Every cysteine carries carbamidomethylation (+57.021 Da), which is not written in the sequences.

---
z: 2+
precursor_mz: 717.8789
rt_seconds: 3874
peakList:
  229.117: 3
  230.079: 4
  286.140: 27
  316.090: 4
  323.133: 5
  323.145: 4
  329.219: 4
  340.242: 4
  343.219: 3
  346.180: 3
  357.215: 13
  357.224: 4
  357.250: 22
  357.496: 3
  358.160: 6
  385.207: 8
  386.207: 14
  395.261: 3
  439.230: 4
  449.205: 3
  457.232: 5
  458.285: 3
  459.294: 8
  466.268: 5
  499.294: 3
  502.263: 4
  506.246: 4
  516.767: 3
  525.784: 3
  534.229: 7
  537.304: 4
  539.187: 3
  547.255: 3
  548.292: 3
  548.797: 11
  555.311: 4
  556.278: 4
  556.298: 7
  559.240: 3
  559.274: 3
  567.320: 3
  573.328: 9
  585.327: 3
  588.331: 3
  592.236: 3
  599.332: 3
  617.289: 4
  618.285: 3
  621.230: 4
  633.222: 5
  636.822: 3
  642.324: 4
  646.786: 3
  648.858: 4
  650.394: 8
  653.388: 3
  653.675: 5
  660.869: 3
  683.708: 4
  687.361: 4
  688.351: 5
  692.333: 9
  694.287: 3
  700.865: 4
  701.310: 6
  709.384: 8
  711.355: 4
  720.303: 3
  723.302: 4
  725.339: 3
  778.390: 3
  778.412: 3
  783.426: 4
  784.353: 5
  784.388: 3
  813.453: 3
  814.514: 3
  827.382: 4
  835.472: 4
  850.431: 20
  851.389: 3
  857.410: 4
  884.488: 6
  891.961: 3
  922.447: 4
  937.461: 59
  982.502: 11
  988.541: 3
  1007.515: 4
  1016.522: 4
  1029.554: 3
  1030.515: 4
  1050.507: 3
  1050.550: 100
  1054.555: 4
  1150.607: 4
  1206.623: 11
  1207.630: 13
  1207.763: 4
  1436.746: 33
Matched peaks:
357.250 y3
573.328 y5
687.361 y6
850.431 y7
937.461 y8
1050.550 y9
525.784 y9(2+)
1206.623 y11
229.117 b2
286.140 b3
385.207 b4
585.327 b6
555.311 y5-18
556.298 y5-17
516.767 y9-18(2+)
567.320 b6-18
357.215 a4
230.079 internal-ND
1207.630 y11 13C
Best hit: DIGVISYNDTPLK
Certainty: almost certain
Mods: none
Elemental formula: C64H103N15O22
Backbone bonds with an ion: 8 of 12
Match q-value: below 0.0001
Observed mass: 1433.743 Da

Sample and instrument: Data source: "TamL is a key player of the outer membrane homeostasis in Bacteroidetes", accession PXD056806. This sample is of Flavobacterium johnsoniae origin. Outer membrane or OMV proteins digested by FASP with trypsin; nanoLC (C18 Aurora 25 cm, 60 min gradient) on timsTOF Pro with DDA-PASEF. Sample conditions: medium: CYE medium. Enzymatic digestion was performed using trypsin. Instrument: timsTOF Pro.